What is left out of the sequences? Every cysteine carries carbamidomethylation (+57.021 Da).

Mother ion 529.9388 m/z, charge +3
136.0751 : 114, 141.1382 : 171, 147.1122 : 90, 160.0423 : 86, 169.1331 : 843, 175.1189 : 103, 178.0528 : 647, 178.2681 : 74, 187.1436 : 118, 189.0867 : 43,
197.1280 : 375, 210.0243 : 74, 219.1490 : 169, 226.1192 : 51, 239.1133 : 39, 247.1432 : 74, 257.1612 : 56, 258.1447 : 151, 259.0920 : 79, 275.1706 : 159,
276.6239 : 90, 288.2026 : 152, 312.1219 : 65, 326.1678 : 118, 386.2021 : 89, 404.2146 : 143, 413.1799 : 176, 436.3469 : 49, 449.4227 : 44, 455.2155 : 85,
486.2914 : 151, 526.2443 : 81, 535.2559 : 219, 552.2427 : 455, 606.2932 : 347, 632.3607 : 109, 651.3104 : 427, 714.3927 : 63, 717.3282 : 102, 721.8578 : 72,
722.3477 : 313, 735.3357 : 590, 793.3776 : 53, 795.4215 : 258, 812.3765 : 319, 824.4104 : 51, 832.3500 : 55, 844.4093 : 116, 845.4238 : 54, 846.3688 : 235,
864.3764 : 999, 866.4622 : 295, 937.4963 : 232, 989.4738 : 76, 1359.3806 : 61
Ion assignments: 147.1122 y1, 632.3607 y5, 795.4215 y6, 866.4622 y7, 937.4963 y8, 552.2427 b4, 276.6239 b4++, 651.3104 b5, 722.3477 b6, 793.3776 b7, 258.1447 y2-H2O, 239.1133 a2, 136.0751 Imm-Y
ID: HEEK(+27.99)VAAYDKLEK (80%); alternatively (+27.99)-HEEKVAAYDKLEK (10%)
Same sequence; the site is what is uncertain.
From protein: Myosin-9 (MYH9, P35579)
Taxon: Homo sapiens

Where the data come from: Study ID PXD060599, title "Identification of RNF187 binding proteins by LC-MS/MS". organism=Homo sapiens. Protein digestion was performed with trypsin. Data acquired on Orbitrap Fusion Lumos. These are deconvoluted peaks, so an ion of higher charge, the precursor included, can appear at its 1+ m/z.